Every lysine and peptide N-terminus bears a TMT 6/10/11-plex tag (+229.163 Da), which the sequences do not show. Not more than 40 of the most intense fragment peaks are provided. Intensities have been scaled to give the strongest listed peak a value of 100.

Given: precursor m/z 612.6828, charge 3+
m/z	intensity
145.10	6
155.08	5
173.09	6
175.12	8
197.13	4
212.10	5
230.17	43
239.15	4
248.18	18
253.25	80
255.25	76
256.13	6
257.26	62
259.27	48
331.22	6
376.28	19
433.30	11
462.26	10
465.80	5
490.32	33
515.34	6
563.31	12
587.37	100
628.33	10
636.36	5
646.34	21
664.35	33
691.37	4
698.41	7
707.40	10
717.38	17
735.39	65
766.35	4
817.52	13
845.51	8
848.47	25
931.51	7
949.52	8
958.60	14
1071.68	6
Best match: TMTTALTATQPGGK (very high)
Modified residues: only the fixed ones; Error: +2.0 ppm; Explained intensity: 55%; Backbone bonds with an ion: 11 of 13; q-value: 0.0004; Protein: Enoyl reductase (ER) domain-containing protein (KIW84_013055, A0A9D5BJB5); Residues: 265-278; Neutral mass: 1835.027 Da; Order not fixed by the main ion series: A8-Q10
Fragment matches: TA-CO internal (145.10) | PG internal (155.08) | TA internal (173.09) | PGG internal (212.10) | tag ion (230.17) | b(1)+ (331.22) | y(1)+ (376.28) | y(2)+ (433.30) | b(2)+ (462.26) | y(3)+ (490.32) | b(3)+ (563.31) | y(4)+ (587.37) | a(4)+ (636.36) | b(4)-H2O+ (646.34) | b(4)+ (664.35) | y(5)-NH3+ (698.41) | a(5)+ (707.40) | b(5)-H2O+ (717.38) | b(5)+ (735.39) | b(6)+ (848.47) | b(7)-H2O+ (931.51) | b(7)+ (949.52)

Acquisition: The sample originates from Lathyrus oleraceus subsp. oleraceus. Sample conditions: material: seed protein isolate. Peptides were produced with trypsin as the protease. The peptides were measured on Q Exactive.